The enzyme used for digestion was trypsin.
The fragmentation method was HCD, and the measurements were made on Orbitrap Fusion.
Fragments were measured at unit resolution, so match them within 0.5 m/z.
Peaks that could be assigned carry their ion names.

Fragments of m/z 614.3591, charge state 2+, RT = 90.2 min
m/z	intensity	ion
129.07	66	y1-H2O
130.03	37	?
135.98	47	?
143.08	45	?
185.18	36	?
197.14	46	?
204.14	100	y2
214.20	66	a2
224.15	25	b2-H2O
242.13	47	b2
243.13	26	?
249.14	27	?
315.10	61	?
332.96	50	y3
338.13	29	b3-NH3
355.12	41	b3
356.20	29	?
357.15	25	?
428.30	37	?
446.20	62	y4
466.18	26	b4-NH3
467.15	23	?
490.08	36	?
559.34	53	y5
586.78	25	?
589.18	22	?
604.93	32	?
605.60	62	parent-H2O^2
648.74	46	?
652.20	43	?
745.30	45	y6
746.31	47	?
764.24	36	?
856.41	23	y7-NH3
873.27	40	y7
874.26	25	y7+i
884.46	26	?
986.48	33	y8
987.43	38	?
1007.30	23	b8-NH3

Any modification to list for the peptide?
No modifications to list.

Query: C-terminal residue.
Lysine (K)

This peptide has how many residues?
The peptide has 10 residues.

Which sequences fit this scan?
QLLQWIIEGK
Certainty: 99%

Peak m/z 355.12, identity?
For m/z 355.12, the assignment is b3: the first 3 residues (QLL), charge 1+.

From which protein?
Prostaglandin reductase 1 (XELAEV_18006685mg, A0A974I3R1), residues 299 to 308; it is shared, with other genes numbering 1.

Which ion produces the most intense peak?
m/z 204.14 is assigned as y2, that is, the last 2 residues (GK), charge 1+.

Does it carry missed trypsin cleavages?
The peptide contains none.